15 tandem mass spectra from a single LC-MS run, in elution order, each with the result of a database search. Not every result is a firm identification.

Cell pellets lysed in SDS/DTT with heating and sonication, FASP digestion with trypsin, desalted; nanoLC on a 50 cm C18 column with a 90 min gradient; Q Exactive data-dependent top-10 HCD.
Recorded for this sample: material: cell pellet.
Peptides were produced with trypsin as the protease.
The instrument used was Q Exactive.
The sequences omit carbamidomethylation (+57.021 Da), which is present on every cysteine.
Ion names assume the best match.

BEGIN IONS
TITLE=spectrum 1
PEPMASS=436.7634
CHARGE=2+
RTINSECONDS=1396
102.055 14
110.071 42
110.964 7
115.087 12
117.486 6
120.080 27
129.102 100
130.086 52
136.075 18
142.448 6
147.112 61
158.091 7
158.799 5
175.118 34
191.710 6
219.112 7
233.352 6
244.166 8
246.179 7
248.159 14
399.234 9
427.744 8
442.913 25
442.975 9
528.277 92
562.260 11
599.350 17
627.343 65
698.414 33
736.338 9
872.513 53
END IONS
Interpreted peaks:
102.06	imm E
129.10	y1-18
130.09	y1-17
147.11	y1
246.18	y2
399.23	b3
528.28	b4
599.35	a5
627.34	b5
872.51	p
Candidates, best first:
  REIEVVK, likely

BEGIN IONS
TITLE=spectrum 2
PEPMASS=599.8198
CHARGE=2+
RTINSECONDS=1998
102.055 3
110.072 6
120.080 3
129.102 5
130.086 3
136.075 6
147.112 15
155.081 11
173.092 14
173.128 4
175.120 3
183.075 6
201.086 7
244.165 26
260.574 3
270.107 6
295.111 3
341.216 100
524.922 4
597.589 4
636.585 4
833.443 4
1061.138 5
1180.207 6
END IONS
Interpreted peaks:
102.06	a1
129.10	y1-18
130.09	y1-17
147.11	y1
173.09	a2
183.08	b2-18
201.09	b2
244.17	y2
270.11	b3-18
341.22	y3
Candidates, best first:
  EASAETVAVPPK, likely

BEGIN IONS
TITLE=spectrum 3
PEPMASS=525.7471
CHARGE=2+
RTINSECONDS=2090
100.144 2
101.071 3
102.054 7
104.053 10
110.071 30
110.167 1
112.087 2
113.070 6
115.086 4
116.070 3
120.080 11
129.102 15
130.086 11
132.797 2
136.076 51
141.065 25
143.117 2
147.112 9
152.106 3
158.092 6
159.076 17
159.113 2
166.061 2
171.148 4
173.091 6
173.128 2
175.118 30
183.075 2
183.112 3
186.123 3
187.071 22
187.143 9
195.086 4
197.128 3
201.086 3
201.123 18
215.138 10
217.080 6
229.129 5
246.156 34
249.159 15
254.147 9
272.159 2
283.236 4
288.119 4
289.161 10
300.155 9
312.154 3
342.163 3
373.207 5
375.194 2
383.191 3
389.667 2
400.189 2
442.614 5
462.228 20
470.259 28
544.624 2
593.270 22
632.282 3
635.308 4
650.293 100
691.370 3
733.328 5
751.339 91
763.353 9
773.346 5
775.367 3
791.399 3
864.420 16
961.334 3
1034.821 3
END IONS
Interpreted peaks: no ion series assigned
Candidates, best first: none found

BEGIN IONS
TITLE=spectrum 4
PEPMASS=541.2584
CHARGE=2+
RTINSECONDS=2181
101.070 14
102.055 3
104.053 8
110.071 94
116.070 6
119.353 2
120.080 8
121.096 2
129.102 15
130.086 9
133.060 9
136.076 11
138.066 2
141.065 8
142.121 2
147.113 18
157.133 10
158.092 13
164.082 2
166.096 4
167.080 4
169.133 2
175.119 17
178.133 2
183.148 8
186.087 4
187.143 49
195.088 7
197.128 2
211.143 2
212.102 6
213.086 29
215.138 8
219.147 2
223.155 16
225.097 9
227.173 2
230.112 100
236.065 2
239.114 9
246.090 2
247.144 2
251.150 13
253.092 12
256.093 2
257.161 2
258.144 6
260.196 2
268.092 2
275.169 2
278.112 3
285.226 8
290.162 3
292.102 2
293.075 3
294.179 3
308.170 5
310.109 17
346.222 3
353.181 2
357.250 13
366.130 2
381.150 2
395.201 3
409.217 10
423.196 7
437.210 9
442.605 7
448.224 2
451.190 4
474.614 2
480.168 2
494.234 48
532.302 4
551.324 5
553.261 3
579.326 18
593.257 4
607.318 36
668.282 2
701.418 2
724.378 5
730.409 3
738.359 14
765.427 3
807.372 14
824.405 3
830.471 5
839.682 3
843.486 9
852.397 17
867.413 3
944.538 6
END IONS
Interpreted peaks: no ion series assigned
Candidates, best first: no reliable match

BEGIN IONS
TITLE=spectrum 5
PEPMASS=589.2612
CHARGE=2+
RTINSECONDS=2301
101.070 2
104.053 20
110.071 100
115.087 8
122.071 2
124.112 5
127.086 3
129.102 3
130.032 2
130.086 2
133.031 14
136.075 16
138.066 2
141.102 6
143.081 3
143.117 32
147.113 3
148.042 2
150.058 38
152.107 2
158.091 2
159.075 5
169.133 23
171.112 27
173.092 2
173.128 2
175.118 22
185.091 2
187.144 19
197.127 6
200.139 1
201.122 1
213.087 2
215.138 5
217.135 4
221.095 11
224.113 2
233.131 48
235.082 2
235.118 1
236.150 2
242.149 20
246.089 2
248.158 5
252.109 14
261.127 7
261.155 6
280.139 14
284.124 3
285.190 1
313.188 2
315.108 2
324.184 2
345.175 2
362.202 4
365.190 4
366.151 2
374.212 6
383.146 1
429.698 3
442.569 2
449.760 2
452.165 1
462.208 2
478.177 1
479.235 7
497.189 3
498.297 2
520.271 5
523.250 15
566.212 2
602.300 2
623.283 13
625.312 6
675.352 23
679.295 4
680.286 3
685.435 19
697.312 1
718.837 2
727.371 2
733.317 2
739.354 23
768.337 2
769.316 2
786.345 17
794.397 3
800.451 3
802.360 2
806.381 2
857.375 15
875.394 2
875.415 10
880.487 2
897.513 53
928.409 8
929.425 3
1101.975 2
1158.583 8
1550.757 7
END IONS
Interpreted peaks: no ion series assigned
Candidates, best first: no confident match

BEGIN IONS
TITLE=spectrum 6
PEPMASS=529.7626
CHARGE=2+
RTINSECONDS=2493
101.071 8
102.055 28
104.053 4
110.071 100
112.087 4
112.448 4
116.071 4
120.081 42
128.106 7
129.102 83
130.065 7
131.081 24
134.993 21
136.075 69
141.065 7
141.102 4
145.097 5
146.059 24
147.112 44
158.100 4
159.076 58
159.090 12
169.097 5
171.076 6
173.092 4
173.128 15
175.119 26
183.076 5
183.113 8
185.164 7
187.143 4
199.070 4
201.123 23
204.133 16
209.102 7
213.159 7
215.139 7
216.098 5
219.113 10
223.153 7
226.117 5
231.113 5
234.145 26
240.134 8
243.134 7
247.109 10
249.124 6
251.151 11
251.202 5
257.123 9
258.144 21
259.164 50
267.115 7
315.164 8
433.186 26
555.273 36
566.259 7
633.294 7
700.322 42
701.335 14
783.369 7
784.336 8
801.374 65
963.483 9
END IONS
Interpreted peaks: no ion series assigned
Candidates, best first: none found

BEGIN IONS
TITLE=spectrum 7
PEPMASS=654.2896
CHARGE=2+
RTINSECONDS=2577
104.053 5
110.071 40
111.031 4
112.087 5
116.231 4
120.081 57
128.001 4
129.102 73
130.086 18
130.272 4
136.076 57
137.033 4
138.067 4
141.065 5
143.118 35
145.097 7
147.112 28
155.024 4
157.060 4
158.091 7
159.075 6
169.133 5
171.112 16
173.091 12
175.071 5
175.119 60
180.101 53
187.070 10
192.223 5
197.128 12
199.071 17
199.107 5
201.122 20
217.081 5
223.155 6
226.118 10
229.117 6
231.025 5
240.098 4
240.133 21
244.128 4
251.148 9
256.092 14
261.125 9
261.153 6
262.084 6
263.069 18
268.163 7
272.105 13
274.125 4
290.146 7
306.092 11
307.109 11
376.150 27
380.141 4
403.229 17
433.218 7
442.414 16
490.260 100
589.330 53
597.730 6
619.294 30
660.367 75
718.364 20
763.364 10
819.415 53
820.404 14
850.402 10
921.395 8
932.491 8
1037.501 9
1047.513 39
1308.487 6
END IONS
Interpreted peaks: no ion series assigned
Candidates, best first: no peptide assigned

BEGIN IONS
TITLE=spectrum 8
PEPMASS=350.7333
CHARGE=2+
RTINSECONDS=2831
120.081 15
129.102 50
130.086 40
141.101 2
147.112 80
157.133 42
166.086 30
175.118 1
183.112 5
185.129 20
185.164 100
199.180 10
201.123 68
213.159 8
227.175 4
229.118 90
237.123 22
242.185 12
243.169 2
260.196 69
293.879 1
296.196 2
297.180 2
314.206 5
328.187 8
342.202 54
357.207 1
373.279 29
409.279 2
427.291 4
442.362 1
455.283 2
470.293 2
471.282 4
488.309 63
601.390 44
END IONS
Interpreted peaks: no ion series assigned
Candidates, best first: not identified

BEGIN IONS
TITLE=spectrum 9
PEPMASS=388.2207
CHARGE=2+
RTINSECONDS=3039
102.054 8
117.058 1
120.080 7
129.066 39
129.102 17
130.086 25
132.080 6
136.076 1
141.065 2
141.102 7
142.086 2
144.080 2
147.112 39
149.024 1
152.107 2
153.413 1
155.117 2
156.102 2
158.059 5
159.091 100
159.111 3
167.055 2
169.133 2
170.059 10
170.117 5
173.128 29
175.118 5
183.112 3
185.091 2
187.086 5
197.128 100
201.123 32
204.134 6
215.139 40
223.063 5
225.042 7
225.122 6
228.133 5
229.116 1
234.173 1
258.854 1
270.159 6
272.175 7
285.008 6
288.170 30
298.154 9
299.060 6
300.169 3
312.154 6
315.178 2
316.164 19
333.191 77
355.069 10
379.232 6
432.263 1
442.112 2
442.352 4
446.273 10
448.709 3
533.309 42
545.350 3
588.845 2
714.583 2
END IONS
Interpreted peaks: no ion series assigned
Candidates, best first: unknown

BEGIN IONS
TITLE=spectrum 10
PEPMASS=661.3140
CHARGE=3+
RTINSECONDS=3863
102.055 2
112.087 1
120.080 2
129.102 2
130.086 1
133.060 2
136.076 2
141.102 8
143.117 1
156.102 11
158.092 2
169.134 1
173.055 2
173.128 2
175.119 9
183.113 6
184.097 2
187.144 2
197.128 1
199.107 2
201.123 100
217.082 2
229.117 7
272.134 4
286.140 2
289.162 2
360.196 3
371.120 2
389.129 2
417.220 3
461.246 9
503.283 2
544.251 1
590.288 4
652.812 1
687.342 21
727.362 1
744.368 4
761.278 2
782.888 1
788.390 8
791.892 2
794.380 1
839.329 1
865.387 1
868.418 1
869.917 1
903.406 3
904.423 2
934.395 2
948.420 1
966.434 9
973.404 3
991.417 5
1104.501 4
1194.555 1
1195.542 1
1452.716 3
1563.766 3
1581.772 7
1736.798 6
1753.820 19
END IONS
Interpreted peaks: no ion series assigned
Candidates, best first: no confident match

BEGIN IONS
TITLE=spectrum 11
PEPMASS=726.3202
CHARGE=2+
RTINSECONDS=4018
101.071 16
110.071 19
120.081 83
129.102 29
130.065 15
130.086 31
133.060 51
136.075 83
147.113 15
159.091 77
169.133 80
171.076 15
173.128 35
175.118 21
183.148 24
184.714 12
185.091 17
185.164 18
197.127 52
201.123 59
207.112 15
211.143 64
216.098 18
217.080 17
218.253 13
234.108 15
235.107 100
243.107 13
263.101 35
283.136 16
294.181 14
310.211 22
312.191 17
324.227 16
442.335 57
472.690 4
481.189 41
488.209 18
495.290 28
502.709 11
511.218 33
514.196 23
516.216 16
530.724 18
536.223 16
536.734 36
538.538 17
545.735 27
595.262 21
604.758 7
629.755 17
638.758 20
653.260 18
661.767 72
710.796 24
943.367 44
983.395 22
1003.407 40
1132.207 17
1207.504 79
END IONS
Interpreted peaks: no ion series assigned
Candidates, best first: none found

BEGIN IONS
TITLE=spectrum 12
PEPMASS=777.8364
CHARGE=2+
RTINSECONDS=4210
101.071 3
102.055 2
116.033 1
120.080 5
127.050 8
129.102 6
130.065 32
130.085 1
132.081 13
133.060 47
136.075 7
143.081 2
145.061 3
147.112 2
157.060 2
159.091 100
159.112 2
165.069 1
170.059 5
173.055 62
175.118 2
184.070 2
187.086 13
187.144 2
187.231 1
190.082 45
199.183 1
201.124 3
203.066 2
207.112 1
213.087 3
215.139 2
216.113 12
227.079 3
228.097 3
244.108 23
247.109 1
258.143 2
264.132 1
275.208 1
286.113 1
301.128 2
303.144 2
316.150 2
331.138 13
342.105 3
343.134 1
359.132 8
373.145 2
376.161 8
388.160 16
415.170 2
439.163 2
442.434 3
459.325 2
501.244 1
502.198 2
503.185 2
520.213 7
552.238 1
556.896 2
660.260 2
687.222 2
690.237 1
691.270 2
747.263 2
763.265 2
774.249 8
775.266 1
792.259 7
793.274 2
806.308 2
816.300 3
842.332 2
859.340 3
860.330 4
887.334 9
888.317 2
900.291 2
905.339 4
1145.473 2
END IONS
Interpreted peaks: no ion series assigned
Candidates, best first: no confident match

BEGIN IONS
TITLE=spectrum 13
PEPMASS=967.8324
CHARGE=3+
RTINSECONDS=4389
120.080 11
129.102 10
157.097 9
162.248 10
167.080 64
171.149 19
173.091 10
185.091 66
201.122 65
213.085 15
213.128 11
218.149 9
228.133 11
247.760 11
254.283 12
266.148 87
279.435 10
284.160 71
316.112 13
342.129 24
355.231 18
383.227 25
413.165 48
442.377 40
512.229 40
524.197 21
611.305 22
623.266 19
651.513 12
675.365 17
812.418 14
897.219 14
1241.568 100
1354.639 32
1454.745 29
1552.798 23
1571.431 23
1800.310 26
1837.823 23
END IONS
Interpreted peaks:
129.10	y1-18
201.12	a2
218.15	y2
266.15	internal-PSV-18
284.16	internal-PSV
316.11	internal-DEA
342.13	internal-PDE
383.23	internal-PSVV
413.17	internal-PDEA
512.23	internal-PDEAV
675.37	y7
812.42	y8
1241.57	y12
1354.64	y13
1552.80	y15
Candidates, best first:
  DIPSVVQPDEAVVVVLGNEEHGISAEAK, possible

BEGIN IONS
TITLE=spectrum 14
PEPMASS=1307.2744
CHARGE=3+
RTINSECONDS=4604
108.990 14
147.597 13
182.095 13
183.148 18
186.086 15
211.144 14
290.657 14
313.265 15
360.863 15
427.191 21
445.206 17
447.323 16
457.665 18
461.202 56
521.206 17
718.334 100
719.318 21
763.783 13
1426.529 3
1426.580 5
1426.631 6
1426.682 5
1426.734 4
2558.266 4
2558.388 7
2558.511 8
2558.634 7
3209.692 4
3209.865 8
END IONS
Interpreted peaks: no ion series assigned
Candidates, best first: no peptide assigned

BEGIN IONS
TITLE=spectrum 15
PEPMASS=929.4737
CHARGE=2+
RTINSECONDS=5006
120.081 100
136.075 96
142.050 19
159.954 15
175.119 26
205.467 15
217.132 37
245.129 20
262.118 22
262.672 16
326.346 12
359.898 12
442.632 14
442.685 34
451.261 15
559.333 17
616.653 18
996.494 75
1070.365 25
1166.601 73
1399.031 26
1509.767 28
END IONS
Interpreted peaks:
120.08	imm F
136.08	imm Y
175.12	y1
217.13	internal-PF-28
245.13	internal-PF
262.12	b2
451.26	y3
996.49	y8
1166.60	y10
1509.77	y13
Candidates, best first:
  FNSPFVGISELTDYLR, probable
Source protein: Uncharacterized protein (HMPREF9195_01175, A0AA87NQY7)